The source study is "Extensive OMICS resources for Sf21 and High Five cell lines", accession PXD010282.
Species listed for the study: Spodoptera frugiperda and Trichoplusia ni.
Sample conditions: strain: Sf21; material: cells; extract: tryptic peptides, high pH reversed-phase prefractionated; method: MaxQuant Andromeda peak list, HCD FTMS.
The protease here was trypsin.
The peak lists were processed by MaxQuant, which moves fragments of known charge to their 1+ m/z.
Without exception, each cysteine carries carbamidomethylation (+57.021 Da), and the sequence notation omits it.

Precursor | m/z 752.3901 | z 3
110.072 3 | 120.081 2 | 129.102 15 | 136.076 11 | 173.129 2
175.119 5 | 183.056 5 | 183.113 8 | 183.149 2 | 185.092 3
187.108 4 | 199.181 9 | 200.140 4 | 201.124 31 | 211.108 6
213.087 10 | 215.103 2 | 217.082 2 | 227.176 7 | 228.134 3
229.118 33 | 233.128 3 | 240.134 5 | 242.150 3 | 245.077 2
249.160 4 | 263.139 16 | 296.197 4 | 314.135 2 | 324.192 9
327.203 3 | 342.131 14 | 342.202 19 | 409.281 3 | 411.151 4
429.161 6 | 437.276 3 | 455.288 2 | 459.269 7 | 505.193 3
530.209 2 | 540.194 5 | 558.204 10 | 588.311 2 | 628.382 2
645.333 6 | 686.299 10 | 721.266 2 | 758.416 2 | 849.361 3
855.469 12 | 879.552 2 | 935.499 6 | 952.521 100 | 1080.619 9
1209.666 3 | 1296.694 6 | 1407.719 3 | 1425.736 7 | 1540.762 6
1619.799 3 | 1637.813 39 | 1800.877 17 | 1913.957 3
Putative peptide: EVIIYPDESEKPPLGEGLNR (prob. 99%)
Modified residues: none
Monoisotopic mass: 2254.1481 Da
Error: +0.2 ppm
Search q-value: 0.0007
Protein match: Nuclear pore complex protein Nup98-Nup96 (LOC118280944, A0A9R0F2A6)
Order not fixed by the main ion series: E1-V2, G17-N19
Assignments:
110.072 3 = unassigned | 120.081 2 = unassigned | 129.102 15 = unassigned | 136.076 11 = immonium Y | 173.129 2 = unassigned
175.119 5 = y1 | 183.056 5 = unassigned | 183.113 8 = unassigned | 183.149 2 = unassigned | 185.092 3 = internal PD-CO
187.108 4 = unassigned | 199.181 9 = internal II-CO | 200.140 4 = internal LN-CO | 201.124 31 = a2 | 211.108 6 = b2-H2O
213.087 10 = internal PD | 215.103 2 = unassigned | 217.082 2 = internal ES | 227.176 7 = internal II | 228.134 3 = internal LN
229.118 33 = b2 | 233.128 3 = unassigned | 240.134 5 = unassigned | 242.150 3 = unassigned | 245.077 2 = internal DE
249.160 4 = unassigned | 263.139 16 = unassigned | 296.197 4 = unassigned | 314.135 2 = unassigned | 324.192 9 = b3-H2O
327.203 3 = unassigned | 342.131 14 = internal PDE | 342.202 19 = b3 | 409.281 3 = unassigned | 411.151 4 = unassigned
429.161 6 = internal PDES | 437.276 3 = b4-H2O | 455.288 2 = b4 | 459.269 7 = y4 | 505.193 3 = internal YPDE
530.209 2 = unassigned | 540.194 5 = unassigned | 558.204 10 = internal PDESE | 588.311 2 = y5 | 628.382 2 = unassigned
645.333 6 = y6 | 686.299 10 = internal PDESEK | 721.266 2 = unassigned | 758.416 2 = y7 | 849.361 3 = unassigned
855.469 12 = y8 | 879.552 2 = unassigned | 935.499 6 = y9-NH3 | 952.521 100 = y9 | 1080.619 9 = y10
1209.666 3 = y11 | 1296.694 6 = y12 | 1407.719 3 = y13-H2O | 1425.736 7 = y13 | 1540.762 6 = y14
1619.799 3 = y15-H2O | 1637.813 39 = y15 | 1800.877 17 = y16 | 1913.957 3 = y17